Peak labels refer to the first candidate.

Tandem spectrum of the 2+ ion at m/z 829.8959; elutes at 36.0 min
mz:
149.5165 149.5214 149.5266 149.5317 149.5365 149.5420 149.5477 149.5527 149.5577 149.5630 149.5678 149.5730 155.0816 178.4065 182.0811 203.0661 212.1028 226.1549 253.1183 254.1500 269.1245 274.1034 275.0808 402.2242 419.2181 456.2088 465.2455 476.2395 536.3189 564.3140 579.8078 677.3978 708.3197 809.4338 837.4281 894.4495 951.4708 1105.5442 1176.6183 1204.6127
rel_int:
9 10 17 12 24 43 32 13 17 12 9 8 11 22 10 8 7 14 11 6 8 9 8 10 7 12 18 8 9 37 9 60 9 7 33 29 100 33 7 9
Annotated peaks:
- 951.4708: b6+
- 677.3978: b3+
- 564.3140: b2+
- 1105.5442: b8+
- 837.4281: b4+
- 894.4495: b5+
- 465.2455: b1+
- 456.2088: internal-PGVSD
- 253.1183: y2+
- 155.0816: internal-GP
- 182.0811: y1+
- 274.1034: internal-SDA
- 708.3197: y7+
- 536.3189: a2+
- 1204.6127: b9+
- 203.0661: internal-SD
- 275.0808: internal-C[Carbamidomethyl]GG
- 269.1245: internal-GGPG
- 212.1028: internal-GGP
- 809.4338: a4+
- 1176.6183: a9+
- 254.1500: internal-PGV
Candidate: [TMTpro]-C[Carbamidomethyl]VIC[Carbamidomethyl]GGPGVSDAY (confidence 99%)
Chemical formula: C64[13C]7H112N16[15N]2O23S2
Bonds covered: 10 of 12
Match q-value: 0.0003
Neutral mass: 1657.777 Da
Termini: one end was not made by the enzyme
Order not fixed by the main ion series: P7-G8, S10-D11

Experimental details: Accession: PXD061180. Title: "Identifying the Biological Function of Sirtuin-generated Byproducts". The material is from Homo sapiens. Sample conditions: strain: HCT116; material: cell lysate; extract: soluble fraction after 48-58 °C heat gradient; multiplexed treatments: water control, O-acetyl-ADP-ribose, ADP-ribose, nicotinamide, NAD, AMP (1 mM each). enzyme=trypsin. Spectra were recorded on Orbitrap Fusion Lumos using HCD fragmentation.